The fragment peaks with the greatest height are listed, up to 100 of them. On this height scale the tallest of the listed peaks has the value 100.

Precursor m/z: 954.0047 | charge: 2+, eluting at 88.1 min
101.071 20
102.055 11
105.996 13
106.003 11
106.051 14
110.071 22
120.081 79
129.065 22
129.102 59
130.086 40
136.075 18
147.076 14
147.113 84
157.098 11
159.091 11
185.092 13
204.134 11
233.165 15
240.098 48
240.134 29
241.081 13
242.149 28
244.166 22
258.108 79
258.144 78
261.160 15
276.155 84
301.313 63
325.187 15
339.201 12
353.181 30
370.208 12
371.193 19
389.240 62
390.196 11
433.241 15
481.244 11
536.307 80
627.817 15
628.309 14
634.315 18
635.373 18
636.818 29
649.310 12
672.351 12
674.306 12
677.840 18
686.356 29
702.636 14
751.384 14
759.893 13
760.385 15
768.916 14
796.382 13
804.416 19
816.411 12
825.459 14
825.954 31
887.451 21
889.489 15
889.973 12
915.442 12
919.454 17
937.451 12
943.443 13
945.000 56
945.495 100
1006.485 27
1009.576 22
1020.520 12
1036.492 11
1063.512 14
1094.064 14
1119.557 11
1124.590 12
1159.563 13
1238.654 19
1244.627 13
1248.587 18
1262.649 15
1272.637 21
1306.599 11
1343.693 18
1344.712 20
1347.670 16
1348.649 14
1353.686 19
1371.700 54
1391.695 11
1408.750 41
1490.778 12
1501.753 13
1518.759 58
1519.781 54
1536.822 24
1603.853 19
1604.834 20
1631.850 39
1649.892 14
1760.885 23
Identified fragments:
mz,ion
147.113,y1 +K
276.155,y2 +E
389.240,y3 +I
536.307,y4 +F
635.373,y5 +V
1009.576,y8 +RFA
1124.590,y9 +D
1238.654,y10 +N
1408.750,y12 +GL
1536.822,y13 +Q
768.916,y13^2+
1649.892,y14 +L
825.459,y14^2+
889.489,y15^2+ +Q
258.108,b2 +EQ
371.193,b3 +L
1272.637,b11
636.818,b11^2+
1371.700,b12 +V
686.356,b12^2+
1518.759,b13 +F
759.893,b13^2+
1631.850,b14 +I
1760.885,b15 +E
129.102,y1-H2O
130.086,y1-NH3
258.144,y2-H2O
1519.781,y13-NH3
760.385,y13-NH3^2+
240.098,b2-H2O
241.081,b2-NH3
353.181,b3-H2O
481.244,b4-H2O
627.817,b11-H2O^2+
628.309,b11-NH3^2+
1353.686,b12-H2O
677.840,b12-NH3^2+
1501.753,b13-NH3
751.384,b13-NH3^2+
102.055,a1
1490.778,a13
1603.853,a14
945.000,precursor-H2O^2+
945.495,precursor-NH3^2+
233.165,int. FI-CO
242.149,int. QL
261.160,int. FI
370.208,int. QLQ
101.071,immonium Q
120.081,immonium F
Suggested sequence: EQLQGLNDRFAVFIEK (confident, 99%)
Modified residues: none; Formula: C86H135N23O26; Explained intensity: 67%; Backbone bonds with an ion: 12 of 15; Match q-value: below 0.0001; Protein: Alpha-internexin (Ina, P46660); Position in protein: 96-111; Measured neutral mass: 1905.995 Da; Residues the ladder does not order: G5-L6, R9-A11

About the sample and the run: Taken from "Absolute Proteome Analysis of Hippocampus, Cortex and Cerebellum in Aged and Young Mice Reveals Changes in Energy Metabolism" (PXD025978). Taxonomy: Mus musculus. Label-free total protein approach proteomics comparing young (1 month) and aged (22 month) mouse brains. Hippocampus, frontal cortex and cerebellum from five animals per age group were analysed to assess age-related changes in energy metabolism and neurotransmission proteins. Digestion protease: trypsin. MS/MS on Q Exactive HF, fragmentation by HCD.